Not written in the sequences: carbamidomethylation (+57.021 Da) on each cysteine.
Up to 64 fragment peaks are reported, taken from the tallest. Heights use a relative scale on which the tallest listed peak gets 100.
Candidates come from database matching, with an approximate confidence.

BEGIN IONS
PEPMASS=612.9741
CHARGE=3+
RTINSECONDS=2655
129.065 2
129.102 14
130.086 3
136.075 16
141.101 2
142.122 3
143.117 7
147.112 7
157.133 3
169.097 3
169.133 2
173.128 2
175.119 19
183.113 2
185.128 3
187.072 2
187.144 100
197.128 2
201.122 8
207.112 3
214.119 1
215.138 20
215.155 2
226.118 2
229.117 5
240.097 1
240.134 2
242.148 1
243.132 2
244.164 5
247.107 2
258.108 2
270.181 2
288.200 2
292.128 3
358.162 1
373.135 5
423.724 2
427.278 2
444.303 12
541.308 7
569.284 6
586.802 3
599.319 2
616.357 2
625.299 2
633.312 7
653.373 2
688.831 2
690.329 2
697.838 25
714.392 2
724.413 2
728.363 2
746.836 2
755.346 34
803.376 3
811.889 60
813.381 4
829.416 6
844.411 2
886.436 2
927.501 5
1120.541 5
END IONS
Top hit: TIIDEQYQTEGDLRR
Chance of being right: 0.99
Could also be: none close
PTMs: none
Molecular formula: C77H125N23O29
Monoisotopic mass: 1835.9014 Da
Explained intensity: 77%
Cleavages seen: 9 of 14
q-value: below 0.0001
Taxon: Phaeocystis antarctica
Precursor neutral mass: 1835.900 Da
Fragment ions: 136.075: imm(Y) | 175.119: y1 | 187.072: EG internal | 187.144: a2 | 197.128: b2-18 | 201.122: ID-28 internal | 215.138: b2 | 229.117: ID internal | 240.097: EQ-18 internal | 258.108: EQ internal | 292.128: QY internal | 358.162: IDE internal | 373.135: DEQ internal | 423.724: y7^2 | 427.278: y3-17 | 444.303: y3 | 569.284: y9^2 | 599.319: y5-17 | 616.357: y5 | 633.312: y10^2 | 688.831: y11-18^2 | 697.838: y11^2 | 728.363: y6-17 | 746.836: y12-17^2 | 755.346: y12^2 | 803.376: y13-17^2 | 811.889: y13^2 | 829.416: y7-17 | 1120.541: y9-17

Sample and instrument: Sample species: Phaeocystis antarctica. Digestion protease: trypsin. Recorded on Q Exactive.